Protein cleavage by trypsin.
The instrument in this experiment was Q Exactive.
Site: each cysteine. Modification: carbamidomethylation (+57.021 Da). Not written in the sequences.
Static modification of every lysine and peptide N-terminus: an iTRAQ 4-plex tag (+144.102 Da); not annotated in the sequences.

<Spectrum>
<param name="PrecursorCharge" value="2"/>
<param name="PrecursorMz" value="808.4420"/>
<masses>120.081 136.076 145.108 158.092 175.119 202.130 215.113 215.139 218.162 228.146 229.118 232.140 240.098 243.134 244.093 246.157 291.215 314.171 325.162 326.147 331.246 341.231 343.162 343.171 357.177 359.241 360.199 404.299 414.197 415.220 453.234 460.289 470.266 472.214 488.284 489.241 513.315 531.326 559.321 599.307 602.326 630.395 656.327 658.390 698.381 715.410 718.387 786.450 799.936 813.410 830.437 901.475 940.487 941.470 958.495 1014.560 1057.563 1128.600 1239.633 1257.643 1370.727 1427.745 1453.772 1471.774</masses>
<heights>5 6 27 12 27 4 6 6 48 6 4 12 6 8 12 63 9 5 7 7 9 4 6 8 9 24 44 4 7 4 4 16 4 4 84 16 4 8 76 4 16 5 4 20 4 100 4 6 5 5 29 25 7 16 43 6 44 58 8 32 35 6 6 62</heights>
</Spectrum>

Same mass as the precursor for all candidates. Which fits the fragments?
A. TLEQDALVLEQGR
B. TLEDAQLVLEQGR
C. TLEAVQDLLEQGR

TLEAVQDLLEQGR (C). Count of matched b and y ions: 12 for A, 12 for B and 20 for C.

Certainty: 99%
Ion assignments:
m/z 145.108: whole tag
m/z 158.092: y1-NH3
m/z 175.119: y1
m/z 215.113: y2-NH3
m/z 215.139: int LE-CO
m/z 218.162: a1
m/z 229.118: int DL
m/z 232.140: y2
m/z 243.134: int LE
m/z 244.093: int QD
m/z 246.157: b1
m/z 314.171: int LEA
m/z 331.246: a2
m/z 341.231: b2-H2O
m/z 343.162: int VQD
m/z 343.171: y3-NH3
m/z 357.177: int QDL
m/z 359.241: b2
m/z 360.199: y3
m/z 414.197: int AVQD
m/z 460.289: a3
m/z 472.214: y4-NH3
m/z 488.284: b3
m/z 489.241: y4
m/z 531.326: a4
m/z 559.321: b4
m/z 602.326: y5
m/z 630.395: a5
m/z 658.390: b5
m/z 698.381: y6-NH3
m/z 715.410: y6
m/z 786.450: b6
m/z 799.936: parent-NH3^2
m/z 813.410: y7-NH3
m/z 830.437: y7
m/z 901.475: b7
m/z 940.487: y8-H2O
m/z 941.470: y8-NH3
m/z 958.495: y8
m/z 1014.560: b8
m/z 1057.563: y9
m/z 1128.600: y10
m/z 1239.633: y11-H2O
m/z 1257.643: y11
m/z 1370.727: y12